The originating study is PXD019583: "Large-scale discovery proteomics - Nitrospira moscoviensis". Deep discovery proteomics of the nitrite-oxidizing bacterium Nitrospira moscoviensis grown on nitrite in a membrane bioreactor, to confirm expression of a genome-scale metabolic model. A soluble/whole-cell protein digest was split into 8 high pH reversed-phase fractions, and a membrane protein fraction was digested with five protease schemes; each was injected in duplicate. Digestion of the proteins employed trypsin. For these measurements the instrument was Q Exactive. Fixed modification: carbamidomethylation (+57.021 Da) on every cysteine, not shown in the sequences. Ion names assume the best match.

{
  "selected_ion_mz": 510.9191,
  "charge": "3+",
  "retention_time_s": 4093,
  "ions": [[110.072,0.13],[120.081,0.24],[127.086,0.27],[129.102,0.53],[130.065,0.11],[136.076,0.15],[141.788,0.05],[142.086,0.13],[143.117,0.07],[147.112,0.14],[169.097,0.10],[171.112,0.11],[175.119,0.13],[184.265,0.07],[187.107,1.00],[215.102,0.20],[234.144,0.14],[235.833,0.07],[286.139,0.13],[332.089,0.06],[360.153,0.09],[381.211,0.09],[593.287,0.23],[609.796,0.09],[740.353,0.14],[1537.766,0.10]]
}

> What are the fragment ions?
y1 = 147.112, y2 = 234.144, y3 = 381.211, y5 = 593.287, y6 = 740.353, b2 = 215.102, y1-H2O = 129.102, a2 = 187.107, internal-VA-CO = 143.117, internal-VA = 171.112, internal-VAD = 286.139, internal-FPD = 360.153, F immonium = 120.081, Y immonium = 136.076

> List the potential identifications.
1. DVVADYKFPDFSK	very high, 99%

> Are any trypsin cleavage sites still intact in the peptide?
1 found, after K7.

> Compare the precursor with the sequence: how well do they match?
A theoretical m/z of 510.9207 puts the error at -3.1 ppm.

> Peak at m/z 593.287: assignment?
The peak at m/z 593.287 belongs to y5, i.e. the last 5 residues (PDFSK), charge 1+.

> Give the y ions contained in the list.
y1, y2, y3, y5 and y6.